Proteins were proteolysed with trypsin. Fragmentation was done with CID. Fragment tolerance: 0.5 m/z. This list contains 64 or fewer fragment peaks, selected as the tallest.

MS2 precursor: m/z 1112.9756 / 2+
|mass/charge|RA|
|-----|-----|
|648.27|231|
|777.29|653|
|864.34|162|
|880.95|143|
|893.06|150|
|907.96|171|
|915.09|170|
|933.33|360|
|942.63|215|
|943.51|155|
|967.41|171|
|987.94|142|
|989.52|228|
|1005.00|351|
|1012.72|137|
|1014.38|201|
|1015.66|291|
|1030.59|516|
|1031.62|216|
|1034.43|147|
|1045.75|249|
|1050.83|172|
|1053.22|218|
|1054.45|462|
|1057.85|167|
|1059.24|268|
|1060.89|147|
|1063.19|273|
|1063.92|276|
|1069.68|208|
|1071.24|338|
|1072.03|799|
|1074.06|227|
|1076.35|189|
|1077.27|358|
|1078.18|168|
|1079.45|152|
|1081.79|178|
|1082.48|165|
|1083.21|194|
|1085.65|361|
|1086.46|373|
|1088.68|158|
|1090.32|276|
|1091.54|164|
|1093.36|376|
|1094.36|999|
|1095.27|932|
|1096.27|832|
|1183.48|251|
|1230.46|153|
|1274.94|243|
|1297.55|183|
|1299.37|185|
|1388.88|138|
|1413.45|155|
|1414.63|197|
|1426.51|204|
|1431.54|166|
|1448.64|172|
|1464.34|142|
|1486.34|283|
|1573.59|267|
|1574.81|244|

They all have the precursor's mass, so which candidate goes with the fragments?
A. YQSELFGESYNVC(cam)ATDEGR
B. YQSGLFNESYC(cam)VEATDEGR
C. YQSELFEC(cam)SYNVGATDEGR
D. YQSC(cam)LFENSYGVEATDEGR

Answer: D
Count the b and y ions that match: 3 for A, 5 for B, 5 for C and 11 for D.

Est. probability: 0.99
Peak assignments: 648.27 = y(6); 777.29 = y(7); 933.33 = y(9); 967.41 = y(17)^2+; 1014.38 = a(8); 1183.48 = y(11); 1297.55 = y(12); 1426.51 = y(13); 1431.54 = b(12)-NH3; 1448.64 = b(12); 1573.59 = y(14)